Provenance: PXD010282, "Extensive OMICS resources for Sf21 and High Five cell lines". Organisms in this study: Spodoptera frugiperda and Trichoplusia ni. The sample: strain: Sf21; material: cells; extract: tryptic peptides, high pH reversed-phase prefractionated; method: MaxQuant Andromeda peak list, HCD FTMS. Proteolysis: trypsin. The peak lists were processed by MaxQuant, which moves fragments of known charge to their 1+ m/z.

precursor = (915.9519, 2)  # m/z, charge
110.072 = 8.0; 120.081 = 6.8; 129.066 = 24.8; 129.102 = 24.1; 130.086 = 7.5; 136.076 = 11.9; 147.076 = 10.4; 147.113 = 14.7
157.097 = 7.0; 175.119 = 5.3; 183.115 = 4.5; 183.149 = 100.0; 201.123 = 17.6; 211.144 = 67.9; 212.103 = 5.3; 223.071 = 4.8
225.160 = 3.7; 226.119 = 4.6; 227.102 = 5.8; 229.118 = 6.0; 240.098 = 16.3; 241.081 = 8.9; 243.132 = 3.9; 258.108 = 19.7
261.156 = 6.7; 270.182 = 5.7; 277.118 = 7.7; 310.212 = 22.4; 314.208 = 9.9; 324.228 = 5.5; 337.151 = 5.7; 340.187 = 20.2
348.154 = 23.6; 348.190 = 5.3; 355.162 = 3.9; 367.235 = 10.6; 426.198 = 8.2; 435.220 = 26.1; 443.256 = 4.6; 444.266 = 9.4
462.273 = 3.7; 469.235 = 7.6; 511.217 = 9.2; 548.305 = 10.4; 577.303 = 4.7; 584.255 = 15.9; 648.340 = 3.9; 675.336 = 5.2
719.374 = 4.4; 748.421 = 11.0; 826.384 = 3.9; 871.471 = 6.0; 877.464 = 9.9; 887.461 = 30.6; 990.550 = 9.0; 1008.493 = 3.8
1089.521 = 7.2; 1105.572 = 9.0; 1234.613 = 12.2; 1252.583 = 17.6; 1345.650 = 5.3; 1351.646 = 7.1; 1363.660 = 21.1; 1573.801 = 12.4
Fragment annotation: 129.102 -> y(1)-H2O, 130.086 -> y(1)-NH3, 147.113 -> y(1), 240.098 -> b(2)-H2O, 241.081 -> b(2)-NH3, 258.108 -> b(2), 261.156 -> y(2), 314.208 -> internal SLI, 337.151 -> b(3)-H2O, 340.187 -> internal PIE, 348.190 -> y(3), 355.162 -> b(3), 435.220 -> y(4), 548.305 -> y(5), 584.255 -> internal PIEED, 748.421 -> y(7), 877.464 -> y(8), 990.550 -> y(9), 1105.572 -> y(10), 1234.613 -> y(11), 1345.650 -> y(12)-H2O, 1363.660 -> y(12), 1573.801 -> y(14)
Assignment: EQPIEEDIESLISSNK - 65%; EQPLEEDIESLISSNK - 35%